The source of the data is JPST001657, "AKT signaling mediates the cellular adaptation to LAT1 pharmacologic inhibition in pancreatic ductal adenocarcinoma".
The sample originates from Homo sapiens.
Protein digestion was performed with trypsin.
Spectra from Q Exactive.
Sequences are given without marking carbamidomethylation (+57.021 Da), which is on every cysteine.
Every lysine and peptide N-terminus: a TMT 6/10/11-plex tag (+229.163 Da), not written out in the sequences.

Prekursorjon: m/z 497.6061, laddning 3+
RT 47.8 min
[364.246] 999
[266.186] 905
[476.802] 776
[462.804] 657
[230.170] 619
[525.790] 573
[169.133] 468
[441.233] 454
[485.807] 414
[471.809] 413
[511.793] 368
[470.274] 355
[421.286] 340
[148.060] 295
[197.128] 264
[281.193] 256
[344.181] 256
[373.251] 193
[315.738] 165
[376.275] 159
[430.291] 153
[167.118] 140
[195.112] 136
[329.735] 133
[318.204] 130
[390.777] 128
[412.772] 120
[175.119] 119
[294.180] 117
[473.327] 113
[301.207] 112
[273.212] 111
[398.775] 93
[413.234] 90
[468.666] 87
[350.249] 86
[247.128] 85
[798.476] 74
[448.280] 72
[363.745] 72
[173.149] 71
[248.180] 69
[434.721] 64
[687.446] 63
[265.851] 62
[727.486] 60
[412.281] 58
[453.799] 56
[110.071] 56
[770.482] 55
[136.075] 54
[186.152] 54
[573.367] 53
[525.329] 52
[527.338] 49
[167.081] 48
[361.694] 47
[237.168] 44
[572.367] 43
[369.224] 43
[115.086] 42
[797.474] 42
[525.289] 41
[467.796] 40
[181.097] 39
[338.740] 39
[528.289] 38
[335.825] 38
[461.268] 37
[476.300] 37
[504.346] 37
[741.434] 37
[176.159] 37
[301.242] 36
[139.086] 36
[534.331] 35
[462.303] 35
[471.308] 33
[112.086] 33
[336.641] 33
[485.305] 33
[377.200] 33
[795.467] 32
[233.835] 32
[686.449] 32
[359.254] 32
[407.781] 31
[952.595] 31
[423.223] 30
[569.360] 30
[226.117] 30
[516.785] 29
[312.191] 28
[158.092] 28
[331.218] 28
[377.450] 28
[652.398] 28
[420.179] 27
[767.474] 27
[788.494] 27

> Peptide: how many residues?
It contains 9 residues.

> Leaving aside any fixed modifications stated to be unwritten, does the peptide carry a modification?
Yes, namely phosphorylation on S3.

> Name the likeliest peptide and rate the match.
  AKS(+79.97)PQPPVE (confident)

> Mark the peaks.
148.060 y1 | 230.170 whole tag | 247.128 y2 | 273.212 a1 | 294.180 int. PPV | 301.207 b1 | 329.735 b2++ | 344.181 y3 | 364.246 b3-H3PO4++ | 412.772 b4-H3PO4++ | 413.234 b3++ | 423.223 y4-H2O | 441.233 y4 | 476.802 b5-H3PO4++ | 516.785 b5-H2O++ | 525.329 b6-H3PO4++ | 525.790 b5++ | 727.486 b3-H3PO4 | 797.474 a3 | 952.595 b5-H3PO4

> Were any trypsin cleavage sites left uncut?
1 in total, after K2.

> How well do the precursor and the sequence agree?
Calculated m/z: 497.6055; error: +1.2 ppm.

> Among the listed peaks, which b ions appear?
b1, b2, b3 and b5.